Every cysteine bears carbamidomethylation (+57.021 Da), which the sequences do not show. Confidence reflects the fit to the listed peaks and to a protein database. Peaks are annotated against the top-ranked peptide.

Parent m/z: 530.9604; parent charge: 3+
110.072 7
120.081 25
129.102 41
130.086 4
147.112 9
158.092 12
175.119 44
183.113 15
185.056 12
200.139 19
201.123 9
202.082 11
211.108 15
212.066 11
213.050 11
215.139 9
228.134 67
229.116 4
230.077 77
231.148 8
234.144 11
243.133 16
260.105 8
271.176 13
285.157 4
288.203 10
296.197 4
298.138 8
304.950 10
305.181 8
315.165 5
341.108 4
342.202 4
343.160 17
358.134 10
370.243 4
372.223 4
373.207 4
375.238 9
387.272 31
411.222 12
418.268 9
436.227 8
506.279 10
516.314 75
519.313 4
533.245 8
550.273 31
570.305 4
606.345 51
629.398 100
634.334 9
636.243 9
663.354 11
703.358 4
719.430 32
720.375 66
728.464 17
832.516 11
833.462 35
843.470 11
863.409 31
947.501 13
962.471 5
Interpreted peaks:
175.119: y1 +R
288.203: y2 +L
387.272: y3 +V
516.314: y4 +E
629.398: y5 +I
728.464: y6 +V
375.238: b3 +KVF
506.279: b4 +M
634.334: b5 +Q
863.409: b7 +ND
962.471: b8 +V
158.092: y1-17
271.176: y2-17
370.243: y3-17
606.345: a5
342.202: VIE internal
358.134: QND internal
120.081: imm F
Likeliest peptide: KVFMQNDVIEVLR - 99%
PTMs: none
Chemical formula: C71H119N19O20S
Theoretical neutral mass: 1589.8599 Da
Error: -0.4 ppm
Share of listed intensity explained: 40%
Bonds covered: 9 of 12
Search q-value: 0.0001
Protein match: Uncharacterized protein (DPMN_185006, A0A9D4DKA0)
Taxon: Dreissena polymorpha
Order taken from the database: K1-F3, N6-D7
Probable second peptide in the scan: INIGINGFGR (2+, m/z 530.80): b2 228.134, y4 436.227, y5 550.273, y6 663.354, y7 720.375, y8 833.462, y9 947.501

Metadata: Taxonomy: Dreissena polymorpha. Hemolymph centrifuged into hemocytes (Tri-reagent extraction) and plasma (acetone precipitation); short SDS-PAGE migration, single band, trypsin digestion; nanoLC C18 90 min gradient, Q Exactive HF data-dependent Top20, spectral counting. Digestion was done with trypsin. For these measurements the instrument was Q Exactive HF.